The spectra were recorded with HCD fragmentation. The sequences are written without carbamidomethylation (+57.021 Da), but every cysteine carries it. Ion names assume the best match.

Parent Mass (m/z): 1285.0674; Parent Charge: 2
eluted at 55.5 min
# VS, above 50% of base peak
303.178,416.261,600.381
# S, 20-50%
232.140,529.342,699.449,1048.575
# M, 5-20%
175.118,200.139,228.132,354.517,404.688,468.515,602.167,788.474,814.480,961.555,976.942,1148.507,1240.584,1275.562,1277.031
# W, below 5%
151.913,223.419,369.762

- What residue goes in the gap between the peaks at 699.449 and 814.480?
  With a residue mass of 115.027, aspartate (D) matches the gap of 115.031.

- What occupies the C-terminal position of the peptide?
  That is arginine (R).

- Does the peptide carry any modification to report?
  None.

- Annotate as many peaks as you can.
  175.118,y1
232.140,y2
303.178,y3
416.261,y4
529.342,y5
600.381,y6
699.449,y7
814.480,y8
961.555,y9
1048.575,y10
1148.507,y21 2+

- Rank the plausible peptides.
  LCCVDEVDSGEPCSFDVAIIAGR (confidence 0.99)

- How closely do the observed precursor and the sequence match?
  That is an error of -3.6 ppm, since the calculated m/z is 1285.0720.

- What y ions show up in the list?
  y1, y2, y3, y4, y5, y6, y7, y8, y9, y10 and y21.

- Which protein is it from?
  Bcl-2-like protein 15 (BCL2L15, Q5TBC7), residues 34 to 56.